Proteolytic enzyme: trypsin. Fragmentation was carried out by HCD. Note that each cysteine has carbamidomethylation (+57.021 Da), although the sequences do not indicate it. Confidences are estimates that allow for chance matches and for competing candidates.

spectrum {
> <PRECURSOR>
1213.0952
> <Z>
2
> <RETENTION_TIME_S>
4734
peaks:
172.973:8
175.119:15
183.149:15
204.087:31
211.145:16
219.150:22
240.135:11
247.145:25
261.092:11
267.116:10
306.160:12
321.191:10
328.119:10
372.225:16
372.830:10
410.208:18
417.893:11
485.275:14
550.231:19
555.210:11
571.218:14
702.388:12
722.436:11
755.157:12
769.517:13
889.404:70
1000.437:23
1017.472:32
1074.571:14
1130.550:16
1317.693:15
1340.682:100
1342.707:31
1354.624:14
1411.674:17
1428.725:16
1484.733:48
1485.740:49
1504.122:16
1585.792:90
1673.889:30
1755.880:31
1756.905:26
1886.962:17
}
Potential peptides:
1) VFYMEGITGSPIIQPLEDEMR | confident, 99%
Monoisotopic mass: 2424.1705 Da; Share of listed intensity explained: 62%; Bond coverage: 12 of 20; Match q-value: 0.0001; Measured neutral mass: 2424.176 Da; Residues whose order the peaks leave open: V1-F2, M4-E5, G6-I7, G9-S10, P11-I12, P15-E17, D18-E19
Annotation: y1 (175.12), internal PI-CO (183.15), internal PI (211.15), a2 (219.15), b2 (247.15), internal ME (261.09), y2 (306.16), b3 (410.21), y4 (550.23), internal FYME (571.22), y7 (889.40), y8-NH3 (1000.44), y8 (1017.47), y9 (1130.55), y11 (1340.68), y13 (1484.73), y13 M+1 (1485.74), y14 (1585.79), y16 (1755.88)